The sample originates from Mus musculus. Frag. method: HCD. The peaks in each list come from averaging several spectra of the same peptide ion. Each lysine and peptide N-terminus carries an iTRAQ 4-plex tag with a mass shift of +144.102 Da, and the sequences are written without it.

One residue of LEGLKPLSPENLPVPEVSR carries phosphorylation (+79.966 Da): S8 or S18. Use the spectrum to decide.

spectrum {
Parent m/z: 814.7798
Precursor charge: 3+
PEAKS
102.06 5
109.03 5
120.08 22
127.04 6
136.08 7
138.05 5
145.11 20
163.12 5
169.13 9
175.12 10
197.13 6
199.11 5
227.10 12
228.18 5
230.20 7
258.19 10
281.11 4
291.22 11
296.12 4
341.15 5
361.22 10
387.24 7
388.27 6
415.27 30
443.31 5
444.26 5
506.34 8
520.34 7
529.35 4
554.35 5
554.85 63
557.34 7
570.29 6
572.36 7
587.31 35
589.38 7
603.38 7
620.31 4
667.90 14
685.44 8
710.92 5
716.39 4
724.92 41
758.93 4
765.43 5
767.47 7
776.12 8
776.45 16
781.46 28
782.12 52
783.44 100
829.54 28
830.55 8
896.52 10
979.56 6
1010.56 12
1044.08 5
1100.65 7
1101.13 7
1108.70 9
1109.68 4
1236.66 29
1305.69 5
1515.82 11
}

y5 at 587.31, y7 at 783.44 and y11 at 1236.66: consistent with S8, not with S18. The site is S8: LEGLKPLS[+79.9663]PENLPVPEVSR.

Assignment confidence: 0.99
Assigned peaks: 102.06 is Imm-E; 145.11 is cleaved tag; 169.13 is int. PV-CO; 175.12 is y1; 197.13 is int. PV; 199.11 is int. PE-CO; 227.10 is int. PE; 230.20 is a1; 258.19 is b1; 341.15 is int. PEN; 361.22 is y3; 387.24 is b2; 415.27 is b5++; 443.31 is int. GLK; 444.26 is b3; 520.34 is b7++; 529.35 is a4; 554.85 is b8-H3PO4++; 557.34 is b4; 572.36 is int. EGLK; 587.31 is y5; 603.38 is b9-H3PO4++; 667.90 is b10-H3PO4++; 724.92 is b11-H3PO4++; 765.43 is y7-H2O; 781.46 is b12-H3PO4++; 782.12 is p-H3PO4+++; 783.44 is y7; 829.54 is b5; 830.55 is b5 isotope; 896.52 is y8; 979.56 is y17-H3PO4++; 1010.56 is y9; 1044.08 is y18-H3PO4++; 1108.70 is b8-H3PO4; 1236.66 is y11; 1305.69 is y12-H3PO4; 1515.82 is y14-H3PO4